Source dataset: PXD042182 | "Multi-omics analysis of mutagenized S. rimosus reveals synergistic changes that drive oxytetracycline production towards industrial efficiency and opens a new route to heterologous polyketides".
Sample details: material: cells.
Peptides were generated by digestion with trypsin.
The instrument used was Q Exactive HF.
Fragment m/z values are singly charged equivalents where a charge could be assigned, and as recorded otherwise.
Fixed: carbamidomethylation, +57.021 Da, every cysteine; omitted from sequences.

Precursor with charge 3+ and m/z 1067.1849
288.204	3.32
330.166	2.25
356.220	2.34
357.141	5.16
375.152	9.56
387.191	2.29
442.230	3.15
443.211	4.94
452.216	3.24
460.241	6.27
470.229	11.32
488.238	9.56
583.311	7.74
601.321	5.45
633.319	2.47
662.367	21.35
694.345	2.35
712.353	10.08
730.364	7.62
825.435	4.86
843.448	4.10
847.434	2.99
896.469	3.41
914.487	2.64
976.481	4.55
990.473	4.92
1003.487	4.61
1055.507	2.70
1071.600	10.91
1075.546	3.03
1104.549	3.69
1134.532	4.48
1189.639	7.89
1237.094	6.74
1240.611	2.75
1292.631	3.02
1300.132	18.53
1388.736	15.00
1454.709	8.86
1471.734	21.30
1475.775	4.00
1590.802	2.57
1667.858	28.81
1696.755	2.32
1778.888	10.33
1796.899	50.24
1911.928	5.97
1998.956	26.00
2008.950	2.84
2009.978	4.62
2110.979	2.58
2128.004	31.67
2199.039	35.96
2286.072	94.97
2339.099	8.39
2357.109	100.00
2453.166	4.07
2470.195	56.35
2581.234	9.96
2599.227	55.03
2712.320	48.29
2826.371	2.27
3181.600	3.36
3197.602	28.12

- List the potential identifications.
  TGTDLLELASAESDEPVPSGARPEDICTIR (99%)

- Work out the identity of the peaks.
  288.204,y(2)
330.166,internal TDL
356.220,internal LLE
357.141,b(4)-H2O
375.152,b(4)
387.191,internal GTDL
460.241,a(5)
470.229,b(5)-H2O
488.238,b(5)
583.311,b(6)-H2O
601.321,b(6)
662.367,y(5)
712.353,b(7)-H2O
730.364,b(7)
825.435,b(8)-H2O
843.448,b(8)
896.469,b(9)-H2O
914.487,b(9)
1003.487,y(8)
1055.507,y(19)-H2O^2
1134.532,y(21)-H2O^2
1300.132,y(24)^2
1454.709,y(13)-NH3
1471.734,y(13)
1667.858,y(15)
1778.888,y(16)-H2O
1796.899,y(16)
1911.928,y(17)
1998.956,y(18)
2110.979,y(19)-NH3
2128.004,y(19)
2199.039,y(20)
2286.072,y(21)
2339.099,y(22)-H2O
2357.109,y(22)
2453.166,y(23)-NH3
2470.195,y(23)
2581.234,y(24)-H2O
2599.227,y(24)
2712.320,y(25)

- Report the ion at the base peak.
  That's y(22) at m/z 2357.109, in other words the last 22 residues (ASAESDEPVPSGARPEDICTIR), charge 1+.

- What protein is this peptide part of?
  8-demethylnovobiocic acid synthase (novL2, A0ABY3YV07), residues 140 to 169.

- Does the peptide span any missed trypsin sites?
  None were missed.

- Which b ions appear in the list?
  b4, b5, b6, b7, b8 and b9.